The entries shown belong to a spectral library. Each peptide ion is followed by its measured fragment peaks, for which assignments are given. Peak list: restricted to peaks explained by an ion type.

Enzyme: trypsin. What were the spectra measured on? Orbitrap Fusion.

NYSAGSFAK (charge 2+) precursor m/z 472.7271
129.1022 = 7.8 = y1-H2O
130.0862 = 4.5 = y1-NH3
136.0755 = 40.1 = imm Y
147.1127 = 12.2 = y1
218.1498 = 11.6 = y2
250.1187 = 100.0 = a2
261.0872 = 12.0 = b2-NH3
278.1137 = 19.1 = b2
347.1353 = 5.5 = b3-H2O
363.1662 = 2.9 = internal-AGSF
365.1458 = 2.5 = b3
365.2187 = 8.8 = y3
452.2510 = 4.9 = y4
463.7235 = 2.5 = precursor-H2O++
464.2189 = 3.2 = precursor-NH3++
509.2724 = 22.6 = y5
580.3089 = 31.4 = y6
649.3293 = 5.7 = y7-H2O
667.3411 = 92.4 = y7
830.4044 = 4.8 = y8
Confidence in the match: near certain

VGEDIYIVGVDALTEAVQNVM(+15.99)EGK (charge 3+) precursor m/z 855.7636
204.1331 = 23.5 = y2
231.0966 = 17.4 = internal-TE
286.1393 = 12.0 = b3
302.0976 = 11.7 = internal-GED
302.1339 = 12.9 = internal-TEA
315.1653 = 21.0 = y3-H2O
333.1756 = 26.6 = y3
343.1606 = 14.6 = internal-GVDA
401.1652 = 30.3 = b4
480.2109 = 59.9 = y4
486.2542 = 31.3 = a5
514.2501 = 35.1 = b5
579.2780 = 25.5 = y5
629.3252 = 20.7 = y6-CH4SO
659.3027 = 12.0 = b6-H2O
677.3113 = 43.4 = b6
693.3216 = 80.0 = y6
757.3806 = 31.9 = y7-CH4SO
790.3962 = 56.9 = b7
803.3713 = 12.5 = y7-H2O
804.3549 = 42.1 = y7-NH3
821.3808 = 100.0 = y7
889.4625 = 67.0 = b8
920.4488 = 82.3 = y8
927.4838 = 20.8 = y9-CH4SO
946.4857 = 28.1 = b9
991.4836 = 77.7 = y9
1045.5579 = 22.4 = b10
1056.5271 = 11.8 = y10-CH4SO
1120.5265 = 46.3 = y10
1157.5770 = 17.4 = y11-CH4SO
1160.5767 = 23.8 = b11
1221.5723 = 62.1 = y11
1231.6188 = 34.7 = b12
1334.6652 = 11.7 = y12
Confidence in the match: near certain